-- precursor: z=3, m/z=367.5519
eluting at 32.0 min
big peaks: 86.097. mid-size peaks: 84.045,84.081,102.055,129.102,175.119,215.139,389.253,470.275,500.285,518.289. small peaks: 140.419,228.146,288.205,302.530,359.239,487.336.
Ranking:
* ARLEIETLR - almost certain
Modified residues: none
Calculated mass: 1099.6350 Da
Matched intensity: 79%
Protein match: Chromosome segregation protein SMC (smc, A0ACD4B1L5)
Precursor neutral mass: 1099.634 Da
Order taken from the database: A1-R2, L3-E4
Peak labels: 175.119 = y1 | 288.205 = y2 | 389.253 = y3 | 518.289 = y4 | 228.146 = b2 | 470.275 = b4 | 500.285 = y4-H2O | 215.139 = TL internal | 84.045 = imm(E-H2O) | 86.097 = imm(L/I) | 102.055 = imm(E)

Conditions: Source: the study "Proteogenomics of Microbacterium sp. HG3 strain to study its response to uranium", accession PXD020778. Source species: Microbacterium sp. Digest: trypsin. Acquired on Q Exactive HF.